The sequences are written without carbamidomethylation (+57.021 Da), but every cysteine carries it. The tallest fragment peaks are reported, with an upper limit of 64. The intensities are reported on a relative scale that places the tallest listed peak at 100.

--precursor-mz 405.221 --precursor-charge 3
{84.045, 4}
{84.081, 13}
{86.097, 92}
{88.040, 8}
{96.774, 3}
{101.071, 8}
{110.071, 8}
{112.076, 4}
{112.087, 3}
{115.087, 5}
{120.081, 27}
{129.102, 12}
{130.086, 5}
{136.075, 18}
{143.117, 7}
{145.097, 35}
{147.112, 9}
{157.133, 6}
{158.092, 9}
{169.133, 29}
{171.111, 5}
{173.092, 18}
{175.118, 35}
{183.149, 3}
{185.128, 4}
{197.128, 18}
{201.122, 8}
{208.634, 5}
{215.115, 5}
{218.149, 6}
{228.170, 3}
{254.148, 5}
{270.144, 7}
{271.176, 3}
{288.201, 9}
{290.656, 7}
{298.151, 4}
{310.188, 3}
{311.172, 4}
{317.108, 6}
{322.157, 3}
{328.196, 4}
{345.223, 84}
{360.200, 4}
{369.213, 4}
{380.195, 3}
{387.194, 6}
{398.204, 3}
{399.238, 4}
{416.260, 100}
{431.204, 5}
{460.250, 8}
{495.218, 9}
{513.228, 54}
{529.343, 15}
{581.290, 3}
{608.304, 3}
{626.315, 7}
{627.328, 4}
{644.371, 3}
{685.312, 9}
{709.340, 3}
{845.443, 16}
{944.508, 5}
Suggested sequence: TAPVGGSDLAGLR
How sure: confident
Modified residues: none | Share of listed intensity explained: 74% | Bond coverage: 9 of 12 | Observed mass: 1212.641 Da
Peak assignments:
{84.045, 4} = n/a
{84.081, 13} = n/a
{86.097, 92} = immonium L/I
{88.040, 8} = immonium D
{96.774, 3} = n/a
{101.071, 8} = n/a
{110.071, 8} = n/a
{112.076, 4} = n/a
{112.087, 3} = immonium R-NH3
{115.087, 5} = n/a
{120.081, 27} = n/a
{129.102, 12} = n/a
{130.086, 5} = n/a
{136.075, 18} = n/a
{143.117, 7} = GL-CO internal
{145.097, 35} = a2
{147.112, 9} = n/a
{157.133, 6} = LA-CO internal
{158.092, 9} = y1-NH3
{169.133, 29} = PV-CO internal
{171.111, 5} = GL internal
{173.092, 18} = b2
{175.118, 35} = y1
{183.149, 3} = n/a
{185.128, 4} = LA internal
{197.128, 18} = PV internal
{201.122, 8} = n/a
{208.634, 5} = y4++
{215.115, 5} = n/a
{218.149, 6} = n/a
{228.170, 3} = n/a
{254.148, 5} = PVG internal
{270.144, 7} = b3
{271.176, 3} = y2-NH3
{288.201, 9} = y2
{290.656, 7} = n/a
{298.151, 4} = n/a
{310.188, 3} = n/a
{311.172, 4} = PVGG internal
{317.108, 6} = GGSD internal
{322.157, 3} = n/a
{328.196, 4} = y3-NH3
{345.223, 84} = y3
{360.200, 4} = n/a
{369.213, 4} = b4
{380.195, 3} = n/a
{387.194, 6} = n/a
{398.204, 3} = PVGGS internal
{399.238, 4} = y4-NH3
{416.260, 100} = y4
{431.204, 5} = n/a
{460.250, 8} = n/a
{495.218, 9} = n/a
{513.228, 54} = PVGGSD internal
{529.343, 15} = y5
{581.290, 3} = n/a
{608.304, 3} = n/a
{626.315, 7} = n/a
{627.328, 4} = n/a
{644.371, 3} = y6
{685.312, 9} = b8
{709.340, 3} = n/a
{845.443, 16} = y9
{944.508, 5} = y10

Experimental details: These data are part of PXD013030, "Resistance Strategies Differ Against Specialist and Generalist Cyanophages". Peptides were produced with trypsin as the protease. Instrument: Q Exactive (fragmentation by HCD).